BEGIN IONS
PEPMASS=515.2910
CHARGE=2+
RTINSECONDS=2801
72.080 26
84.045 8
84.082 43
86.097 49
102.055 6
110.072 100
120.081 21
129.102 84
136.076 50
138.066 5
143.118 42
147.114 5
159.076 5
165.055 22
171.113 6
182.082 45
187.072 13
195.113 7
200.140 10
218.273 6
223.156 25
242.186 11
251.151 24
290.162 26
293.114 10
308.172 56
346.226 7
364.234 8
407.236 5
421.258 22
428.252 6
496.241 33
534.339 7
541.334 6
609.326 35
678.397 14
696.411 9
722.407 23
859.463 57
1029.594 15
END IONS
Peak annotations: y1 (182.082); y4 (496.241); y5 (609.326); y6 (722.407); y7 (859.463); b2 (171.113); b3 (308.172); b4 (421.258); b5 (534.339); y2-H2O (293.114); b3-H2O (290.162); a2 (143.118); GE-CO internal (159.076); GE internal (187.072); IH-CO internal (223.156); IK internal (242.186); IH internal (251.151); IHI internal (364.234); IKGE internal (428.252); imm(E-H2O) (84.045); imm(K-NH3) (84.082); imm(L/I) (86.097); imm(E) (102.055); imm(H) (110.072); imm(Y) (136.076)
Peptide: GIHIIKGEY
Certainty: 99%
Formula: C48H76N12O13 | Precursor error: +1.9 ppm | From protein: E3 ubiquitin-protein ligase SHPRH (SHPRH, Q149N8) | Precursor neutral mass: 1028.567 Da | Order not fixed by the main ion series: G1-I2, K6-E8

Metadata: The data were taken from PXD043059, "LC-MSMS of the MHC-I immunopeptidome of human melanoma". Biological source: Homo sapiens. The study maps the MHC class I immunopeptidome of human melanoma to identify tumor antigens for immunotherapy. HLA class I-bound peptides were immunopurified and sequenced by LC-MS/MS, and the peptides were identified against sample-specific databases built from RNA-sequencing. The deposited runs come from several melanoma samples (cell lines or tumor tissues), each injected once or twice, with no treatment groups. The sample: extract: MHC class I immunoprecipitated peptides. The peptides were not produced by a protease digestion step. The mass spectrometer used for acquisition was orbitrap.